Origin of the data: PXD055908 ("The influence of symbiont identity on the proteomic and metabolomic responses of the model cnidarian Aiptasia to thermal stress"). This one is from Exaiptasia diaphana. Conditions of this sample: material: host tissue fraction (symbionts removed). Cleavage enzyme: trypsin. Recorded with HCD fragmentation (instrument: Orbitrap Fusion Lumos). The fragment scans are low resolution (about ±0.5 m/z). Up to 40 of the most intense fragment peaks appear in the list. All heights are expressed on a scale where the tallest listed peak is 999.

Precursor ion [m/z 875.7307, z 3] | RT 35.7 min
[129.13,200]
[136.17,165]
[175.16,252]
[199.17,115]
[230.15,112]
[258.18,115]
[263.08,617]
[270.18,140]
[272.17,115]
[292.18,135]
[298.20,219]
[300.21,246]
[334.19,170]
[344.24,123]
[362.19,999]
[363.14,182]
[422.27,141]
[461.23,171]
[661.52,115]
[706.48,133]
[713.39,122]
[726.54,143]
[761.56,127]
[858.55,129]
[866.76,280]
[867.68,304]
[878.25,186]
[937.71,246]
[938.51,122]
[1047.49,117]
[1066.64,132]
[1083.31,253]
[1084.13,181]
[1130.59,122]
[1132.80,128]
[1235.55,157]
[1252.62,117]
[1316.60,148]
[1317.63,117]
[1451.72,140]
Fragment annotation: {"y3 +M[+15.9949]QK": 422.27, "y5 +YQ": 713.39, "y9": 1130.59, "y11 +AD": 1316.60, "y16 2+": 937.71, "y18 2+ +YQ": 1083.31, "y19 2+ +V": 1132.80, "b2 +M[+15.9949]D": 263.08, "b3 +V": 362.19, "b4 +V": 461.23, "y1-H2O": 129.13, "y2-NH3": 258.18, "y12-H2O 2+": 706.48, "b3-H2O": 344.24, "a3": 334.19, "imm(Y)": 136.17, "b3 13C": 363.14, "y11 13C": 1317.63}
Match: M[+15.9949]DVVYQTQTNIADSSKDYQM[+15.9949]QK [90%]
Modifications: oxidation on M1 and oxidation on M20 | Error: -1.2 ppm | Intensity explained: 54% | Cleavages seen: 8 of 21 | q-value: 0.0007 | Organism: Exaiptasia diaphana | Observed mass: 2624.170 Da